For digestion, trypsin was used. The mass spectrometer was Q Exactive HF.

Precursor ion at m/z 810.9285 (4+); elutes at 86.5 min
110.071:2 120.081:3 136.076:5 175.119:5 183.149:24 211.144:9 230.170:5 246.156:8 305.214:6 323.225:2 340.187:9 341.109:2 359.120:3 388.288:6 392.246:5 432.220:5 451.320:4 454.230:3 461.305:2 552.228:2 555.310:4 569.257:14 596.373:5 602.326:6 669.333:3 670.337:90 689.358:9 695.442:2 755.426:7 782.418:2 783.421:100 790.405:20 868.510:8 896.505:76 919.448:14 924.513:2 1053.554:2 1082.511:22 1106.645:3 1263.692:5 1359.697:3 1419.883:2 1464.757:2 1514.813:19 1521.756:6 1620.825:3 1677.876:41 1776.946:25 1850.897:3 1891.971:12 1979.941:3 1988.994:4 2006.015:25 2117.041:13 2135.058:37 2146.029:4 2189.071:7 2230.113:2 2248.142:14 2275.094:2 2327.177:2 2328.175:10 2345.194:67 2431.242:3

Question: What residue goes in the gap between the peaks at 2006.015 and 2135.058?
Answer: Gap 129.043: glutamate (E), residue mass 129.043.

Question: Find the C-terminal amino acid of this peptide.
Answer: Arginine [R].

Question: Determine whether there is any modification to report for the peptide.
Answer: Yes, the following: a TMTpro tag on the N-terminus and a TMTpro tag on K13.

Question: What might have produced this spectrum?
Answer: [TMTpro]-SYDLLPIENDVYK[TMTpro]YETSGIGEAR, 0.99

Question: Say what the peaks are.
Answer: 175.119 [y1 +R] | 246.156 [y2 +A] | 432.220 [y4 +GE] | 602.326 [y6 +GI] | 689.358 [y7 +S] | 790.405 [y8 +T] | 919.448 [y9 +E] | 1082.511 [y10 +Y] | 1514.813 [y11 +K[TMTpro]] | 1677.876 [y12 +Y] | 1776.946 [y13 +V] | 1891.971 [y14 +D] | 2006.015 [y15 +N] | 2135.058 [y16 +E] | 2248.142 [y17 +I] | 2345.194 [y18 +P] | 392.246 [b1 +[TMTpro]-S] | 555.310 [b2 +Y] | 670.337 [b3 +D] | 783.421 [b4 +L] | 896.505 [b5 +L] | 1106.645 [b7 +PI] | 1464.757 [b10 +END] | 1988.994 [y15-NH3] | 2117.041 [y16-H2O] | 2230.113 [y17-H2O] | 2327.177 [y18-H2O] | 2328.175 [y18-NH3] | 755.426 [a4] | 868.510 [a5] | 183.149 [LP-CO internal] | 211.144 [LP internal] | 340.187 [PIE internal] | 341.109 [END-H2O internal] | 359.120 [END internal] | 454.230 [PIEN internal] | 569.257 [PIEND internal] | 596.373 [YK[TMTpro] internal] | 695.442 [VYK[TMTpro] internal] | 136.076 [imm Y] | 305.214 [cleaved tag]

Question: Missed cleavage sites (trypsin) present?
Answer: Yes: after K13 (1 in all).

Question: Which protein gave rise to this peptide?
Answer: Syntaxin-binding protein 1 (Stxbp1, P61765), residues 253 to 275.